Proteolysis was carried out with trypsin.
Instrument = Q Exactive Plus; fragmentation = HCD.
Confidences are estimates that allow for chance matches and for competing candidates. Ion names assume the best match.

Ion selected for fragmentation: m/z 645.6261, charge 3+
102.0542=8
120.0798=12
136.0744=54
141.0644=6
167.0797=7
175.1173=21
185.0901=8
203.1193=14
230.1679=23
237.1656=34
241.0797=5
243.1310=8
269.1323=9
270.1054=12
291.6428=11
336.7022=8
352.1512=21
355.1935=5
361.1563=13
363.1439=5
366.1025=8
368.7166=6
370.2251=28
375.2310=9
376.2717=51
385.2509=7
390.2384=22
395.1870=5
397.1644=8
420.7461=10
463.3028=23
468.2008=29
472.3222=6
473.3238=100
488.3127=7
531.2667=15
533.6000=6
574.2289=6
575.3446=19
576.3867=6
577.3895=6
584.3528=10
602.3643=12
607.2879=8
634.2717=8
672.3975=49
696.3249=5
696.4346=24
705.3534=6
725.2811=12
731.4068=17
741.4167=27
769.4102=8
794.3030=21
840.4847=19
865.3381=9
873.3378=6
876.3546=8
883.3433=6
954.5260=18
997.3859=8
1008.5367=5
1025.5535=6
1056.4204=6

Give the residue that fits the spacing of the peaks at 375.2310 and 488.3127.
The residue matching the gap of 113.0817 is leucine or isoleucine (L/I), residue mass 113.0841.

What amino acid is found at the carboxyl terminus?
R, that is, arginine.

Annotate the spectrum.
m/z 175.1173: y_1 +R
m/z 375.2310: y_3 +SL
m/z 488.3127: y_4 +L
m/z 575.3446: y_5 +S
m/z 672.3975: y_6 +P
m/z 336.7022: y_6++
m/z 397.1644: b_1 +(tmt)-S(ph)
m/z 468.2008: b_2 +A
m/z 725.2811: b_4 +PC(cam)
m/z 883.3433: b_6 +SA
m/z 997.3859: b_7 +N
m/z 741.4167: y_7-H3PO4
m/z 840.4847: y_8-H3PO4
m/z 420.7461: y_8-H3PO4++
m/z 954.5260: y_9-H3PO4
m/z 1025.5535: y_10-H3PO4
m/z 370.2251: b_2-H3PO4
m/z 794.3030: b_5-H2O
m/z 865.3381: b_6-H2O
m/z 230.1679: whole tag

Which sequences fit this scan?
(tmt)-S(ph)APC(cam)SANVS(ph)PSLSLR
Probability: 0.99

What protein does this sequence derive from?
Mitogen-activated protein kinase kinase kinase 11 isoform X1 (LOC101886393, A0AC58G2F2), residues 924 to 938.

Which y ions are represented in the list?
y1, y3, y4, y5 and y6.

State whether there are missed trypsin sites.
No, none.